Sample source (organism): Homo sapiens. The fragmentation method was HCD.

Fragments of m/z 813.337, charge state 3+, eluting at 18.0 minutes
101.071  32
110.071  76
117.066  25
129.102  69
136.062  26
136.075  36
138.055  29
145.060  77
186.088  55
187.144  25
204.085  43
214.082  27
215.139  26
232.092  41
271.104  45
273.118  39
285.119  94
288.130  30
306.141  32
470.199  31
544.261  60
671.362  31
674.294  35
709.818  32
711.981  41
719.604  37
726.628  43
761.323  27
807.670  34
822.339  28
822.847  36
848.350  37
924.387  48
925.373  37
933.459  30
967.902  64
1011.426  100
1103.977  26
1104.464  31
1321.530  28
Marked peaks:
  285.119 y2+ +HE
  470.199 y4+ +GQ
  674.294 y6+ +GF
  761.323 y7+ +S
  848.350 y8+ +S
  1321.530 y14+
  822.339 y17++ +GQH
  924.387 y19++ +GF
  967.902 y20++ +S
  1011.426 y21++ +S
  145.060 b2+ +SG
  232.092 b3+ +S
  214.082 b3-H2O+
  271.104 b4-H2O+
  117.066 a2+
  807.670 precursor-NH3+++
  186.088 internal GQ
  273.118 internal SGQ
  101.071 imm. Q
  110.071 imm. H
  822.847 y17++ 13C
Proposed sequence: SGSGQSSGFGQHGSGSGQSSGFGQHE (fairly high)
Modified residues: none
Theoretical neutral mass: 2436.9915 Da
Matched intensity: 59%
Cleavages seen: 12 of 25
Measured neutral mass: 2436.989 Da